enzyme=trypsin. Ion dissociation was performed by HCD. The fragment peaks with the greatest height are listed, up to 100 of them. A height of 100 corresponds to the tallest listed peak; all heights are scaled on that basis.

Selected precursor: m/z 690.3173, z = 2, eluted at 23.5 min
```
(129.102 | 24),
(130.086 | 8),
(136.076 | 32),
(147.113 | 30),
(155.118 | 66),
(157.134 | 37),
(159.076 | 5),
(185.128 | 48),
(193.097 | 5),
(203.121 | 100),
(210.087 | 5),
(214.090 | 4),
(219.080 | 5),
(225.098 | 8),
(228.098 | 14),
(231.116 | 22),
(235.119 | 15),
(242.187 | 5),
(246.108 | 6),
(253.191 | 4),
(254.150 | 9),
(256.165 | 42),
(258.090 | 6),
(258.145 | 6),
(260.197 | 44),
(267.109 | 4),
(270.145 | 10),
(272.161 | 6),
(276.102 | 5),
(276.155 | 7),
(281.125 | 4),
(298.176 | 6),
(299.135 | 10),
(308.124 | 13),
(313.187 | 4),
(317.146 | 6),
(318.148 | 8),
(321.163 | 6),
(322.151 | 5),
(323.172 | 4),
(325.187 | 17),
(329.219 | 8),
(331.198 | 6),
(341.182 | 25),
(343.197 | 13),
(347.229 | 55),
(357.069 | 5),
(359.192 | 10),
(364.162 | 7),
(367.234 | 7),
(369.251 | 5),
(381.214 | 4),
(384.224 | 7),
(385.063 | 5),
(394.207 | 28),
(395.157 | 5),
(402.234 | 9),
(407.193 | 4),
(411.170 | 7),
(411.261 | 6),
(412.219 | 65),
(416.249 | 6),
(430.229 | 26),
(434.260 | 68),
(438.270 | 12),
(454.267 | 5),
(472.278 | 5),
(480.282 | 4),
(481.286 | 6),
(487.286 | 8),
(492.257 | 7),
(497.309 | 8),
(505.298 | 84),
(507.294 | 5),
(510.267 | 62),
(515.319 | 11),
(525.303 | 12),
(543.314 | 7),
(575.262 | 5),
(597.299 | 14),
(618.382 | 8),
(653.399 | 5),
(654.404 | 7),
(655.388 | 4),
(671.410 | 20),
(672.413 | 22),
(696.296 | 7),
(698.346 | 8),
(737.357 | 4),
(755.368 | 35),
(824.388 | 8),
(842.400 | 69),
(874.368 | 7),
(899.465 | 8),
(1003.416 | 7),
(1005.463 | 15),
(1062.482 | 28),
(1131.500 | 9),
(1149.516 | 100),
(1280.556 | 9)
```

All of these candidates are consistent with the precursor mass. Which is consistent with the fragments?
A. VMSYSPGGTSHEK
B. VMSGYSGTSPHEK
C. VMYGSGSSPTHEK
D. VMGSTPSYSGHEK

Candidate B, VMSGYSGTSPHEK. b and y ions with a match: 8 for A, 14 for B, 8 for C and 7 for D.

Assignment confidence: 0.99
Marked peaks:
y1+ 147.113
y2+ 276.155
y4+ 510.267
y5+ 597.299
y6+ 698.346
y7+ 755.368
y8+ 842.400
y9+ 1005.463
y10+ 1062.482
y11+ 1149.516
y11++ 575.262
y12+ 1280.556
b2+ 231.116
b3+ 318.148
y1-H2O+ 129.102
y1-NH3+ 130.086
y2-H2O+ 258.145
y4-H2O+ 492.257
y7-H2O+ 737.357
y8-H2O+ 824.388
y11-H2O+ 1131.500
a2+ 203.121
internal-SGT-H2O 228.098
internal-SGT 246.108
internal-MSG-H2O 258.090
internal-MSG 276.102
internal-SGY 308.124
internal-SPH 322.151
internal-PHE 364.162
internal-SGYS 395.157
imm(Y) 136.076